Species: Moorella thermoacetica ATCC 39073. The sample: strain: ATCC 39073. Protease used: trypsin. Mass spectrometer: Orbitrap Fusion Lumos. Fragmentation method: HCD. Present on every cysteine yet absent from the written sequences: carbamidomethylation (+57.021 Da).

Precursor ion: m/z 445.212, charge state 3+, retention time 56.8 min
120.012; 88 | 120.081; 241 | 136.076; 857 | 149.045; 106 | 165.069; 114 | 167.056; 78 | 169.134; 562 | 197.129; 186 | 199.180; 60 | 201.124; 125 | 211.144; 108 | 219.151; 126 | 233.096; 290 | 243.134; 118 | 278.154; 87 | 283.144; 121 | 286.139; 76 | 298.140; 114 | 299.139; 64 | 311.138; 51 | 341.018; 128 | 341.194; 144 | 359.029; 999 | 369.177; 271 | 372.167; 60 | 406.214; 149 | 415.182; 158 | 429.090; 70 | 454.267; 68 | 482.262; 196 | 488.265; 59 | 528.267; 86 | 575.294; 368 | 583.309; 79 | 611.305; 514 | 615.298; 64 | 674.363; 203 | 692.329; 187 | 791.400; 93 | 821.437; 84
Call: EGYYFVSFHGK 0.99
Formula: C65H84N14O17 | Calculated monoisotopic mass: 1332.6139 Da | Share of listed intensity explained: 27% | Cleavages seen: 5 of 10 | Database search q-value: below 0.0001 | Order not shown by the fragments: E1-Y4, H9-K11
Peak identities: 120.081 -> imm(F); 136.076 -> imm(Y); 341.194 -> y3; 372.167 -> internal SFH; 488.265 -> y4; 575.294 -> y5; 674.363 -> y6; 821.437 -> y7